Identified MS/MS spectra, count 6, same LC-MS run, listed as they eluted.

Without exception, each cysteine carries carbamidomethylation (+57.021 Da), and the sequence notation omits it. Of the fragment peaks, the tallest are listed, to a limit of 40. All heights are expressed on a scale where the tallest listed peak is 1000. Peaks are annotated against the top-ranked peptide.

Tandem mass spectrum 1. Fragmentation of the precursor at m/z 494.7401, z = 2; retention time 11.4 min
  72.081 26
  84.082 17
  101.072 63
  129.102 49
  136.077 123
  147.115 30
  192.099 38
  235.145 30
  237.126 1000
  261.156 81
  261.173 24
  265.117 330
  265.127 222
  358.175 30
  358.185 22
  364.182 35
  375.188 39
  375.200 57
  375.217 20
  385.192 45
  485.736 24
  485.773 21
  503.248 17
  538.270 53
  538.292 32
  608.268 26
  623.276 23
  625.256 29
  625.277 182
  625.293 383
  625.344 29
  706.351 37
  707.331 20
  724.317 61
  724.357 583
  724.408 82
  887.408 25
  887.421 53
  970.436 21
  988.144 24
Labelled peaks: imm. V 72.081 | imm. K-NH3 84.082 | y1-H2O 129.102 | imm. Y 136.077 | y1 147.115 | a2 237.126 | y3 261.156 | b2 265.117 | y4-NH3 358.175 | b3 364.182 | y4 375.200 | parent-H2O++ 485.736 | y5 538.270 | y6-NH3 608.268 | y6 625.293 | y7-H2O 706.351 | y7-NH3 707.331 | y7 724.357 | y8 887.421
Candidate peptides:
1) TYVSYNGGK: high
Error: -0.5 ppm

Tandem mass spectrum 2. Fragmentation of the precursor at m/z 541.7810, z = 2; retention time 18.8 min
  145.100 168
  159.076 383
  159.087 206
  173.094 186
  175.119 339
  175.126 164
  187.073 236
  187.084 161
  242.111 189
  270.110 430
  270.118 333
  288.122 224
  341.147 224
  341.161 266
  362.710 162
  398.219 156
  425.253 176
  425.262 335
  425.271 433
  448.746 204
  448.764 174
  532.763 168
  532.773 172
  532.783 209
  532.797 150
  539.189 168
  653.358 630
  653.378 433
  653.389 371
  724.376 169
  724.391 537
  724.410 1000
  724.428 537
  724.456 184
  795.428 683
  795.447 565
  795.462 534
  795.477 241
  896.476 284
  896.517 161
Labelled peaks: a2 159.076 | y1 175.119 | b2 187.073 | b3-H2O 270.110 | b3 288.122 | b4-H2O 341.147 | y6++ 362.710 | y3 425.262 | y8++ 448.746 | parent-H2O++ 532.773 | y5 653.378 | y6 724.410 | y7 795.447
Candidate peptides:
1) DATAAIDHLR: high
Error: -3.9 ppm

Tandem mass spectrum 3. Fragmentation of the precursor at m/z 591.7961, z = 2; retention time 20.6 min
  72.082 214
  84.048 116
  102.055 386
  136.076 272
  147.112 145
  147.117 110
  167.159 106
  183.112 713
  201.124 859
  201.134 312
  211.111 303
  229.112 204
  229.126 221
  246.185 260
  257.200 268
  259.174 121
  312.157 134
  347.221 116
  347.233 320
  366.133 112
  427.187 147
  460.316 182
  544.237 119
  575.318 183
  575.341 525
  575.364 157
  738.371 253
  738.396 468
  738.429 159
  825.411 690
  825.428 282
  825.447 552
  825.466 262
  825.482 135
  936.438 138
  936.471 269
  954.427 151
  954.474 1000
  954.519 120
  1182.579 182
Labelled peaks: imm. V 72.082 | a1 102.055 | imm. Y 136.076 | y1 147.112 | a2 201.124 | b2-H2O 211.111 | y2 246.185 | y3 347.233 | b4-H2O 427.187 | y4 460.316 | y5 575.341 | y6 738.396 | y7 825.428 | y8-H2O 936.471 | y8 954.474
Candidate peptides:
1) EVESYDLTVK: high
Error: -3.3 ppm

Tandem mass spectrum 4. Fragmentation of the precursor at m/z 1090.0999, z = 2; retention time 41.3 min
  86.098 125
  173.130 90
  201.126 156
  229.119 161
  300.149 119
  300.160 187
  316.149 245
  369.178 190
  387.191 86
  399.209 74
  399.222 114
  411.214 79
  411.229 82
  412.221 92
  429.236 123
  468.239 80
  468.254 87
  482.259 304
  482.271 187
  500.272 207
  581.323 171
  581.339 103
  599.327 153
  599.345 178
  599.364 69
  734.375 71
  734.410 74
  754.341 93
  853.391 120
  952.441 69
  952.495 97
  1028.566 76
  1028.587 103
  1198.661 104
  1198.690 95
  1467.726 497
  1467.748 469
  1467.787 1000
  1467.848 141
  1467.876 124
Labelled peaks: imm. L/I 86.098 | a2 173.130 | b2 201.126 | internal ID 229.119 | b3 316.149 | b4-H2O 411.229 | b4 429.236 | b5-H2O 482.259 | b5 500.272 | b6-H2O 581.323 | b6 599.345 | y10 1028.566 | y12 1198.690 | y15 1467.787
Candidate peptides:
1) SIDLAVIPGDGIGQEVVAQGLK: fairly high
Error: -2.0 ppm

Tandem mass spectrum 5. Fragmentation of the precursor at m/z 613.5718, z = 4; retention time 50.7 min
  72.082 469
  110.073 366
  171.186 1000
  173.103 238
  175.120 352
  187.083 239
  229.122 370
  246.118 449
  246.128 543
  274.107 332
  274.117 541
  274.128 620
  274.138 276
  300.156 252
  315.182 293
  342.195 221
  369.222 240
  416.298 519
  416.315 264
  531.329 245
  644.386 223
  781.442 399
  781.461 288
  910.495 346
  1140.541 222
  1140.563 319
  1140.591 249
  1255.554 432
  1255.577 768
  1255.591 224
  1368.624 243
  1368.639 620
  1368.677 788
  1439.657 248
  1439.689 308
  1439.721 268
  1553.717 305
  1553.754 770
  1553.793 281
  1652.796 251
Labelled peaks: imm. V 72.082 | imm. H 110.073 | y1 175.120 | a2 246.128 | b2 274.117 | internal DLA 300.156 | y3 416.298 | y4 531.329 | y6 781.461 | y7 910.495 | y9 1140.563 | y10 1255.591 | y11 1368.677 | y12 1439.721 | y13 1553.754 | y14 1652.796
Candidate peptides:
1) SWLLDLAVNALDDDEHLDKLR: fairly high
Error: +5.7 ppm

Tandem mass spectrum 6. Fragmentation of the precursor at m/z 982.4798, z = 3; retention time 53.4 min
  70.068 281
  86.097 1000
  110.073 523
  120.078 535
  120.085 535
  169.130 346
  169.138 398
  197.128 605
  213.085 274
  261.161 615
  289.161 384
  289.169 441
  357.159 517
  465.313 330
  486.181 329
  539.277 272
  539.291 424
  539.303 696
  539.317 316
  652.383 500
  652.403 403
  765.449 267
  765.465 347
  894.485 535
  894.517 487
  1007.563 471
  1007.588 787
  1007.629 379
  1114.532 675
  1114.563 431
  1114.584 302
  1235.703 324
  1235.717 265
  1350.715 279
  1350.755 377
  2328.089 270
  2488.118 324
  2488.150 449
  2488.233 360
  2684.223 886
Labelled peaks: imm. P 70.068 | imm. L/I 86.097 | imm. H 110.073 | imm. F 120.078 | internal PV 197.128 | internal PD 213.085 | b2 261.161 | y3 289.161 | internal PVC 357.159 | internal PDASD 486.181 | y5 539.303 | y6 652.383 | y7 765.465 | y8 894.517 | y9 1007.588 | y21++ 1114.532 | y11 1235.717 | y12 1350.755
Candidate peptides:
1) IFPVCTPDASDSASFDEVLELLHLGGR: fairly high
Error: -3.4 ppm

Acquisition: Sample from Streptomyces globisporus. Streptomyces isolates from the rhizosphere of wild medicinal plants are screened for novel bioactive compounds, with shotgun proteomics used to support discovery and characterization. Isolates were grown in ISP-4 broth for three days and their intracellular proteins were profiled. Sample conditions: material: mycelium; setting: rhizosphere isolate of wild medicinal plants; medium: ISP-4 broth; time: 3 days growth; extract: intracellular proteins, tryptic digest. The protease used was trypsin. Instrument = TripleTOF 5600.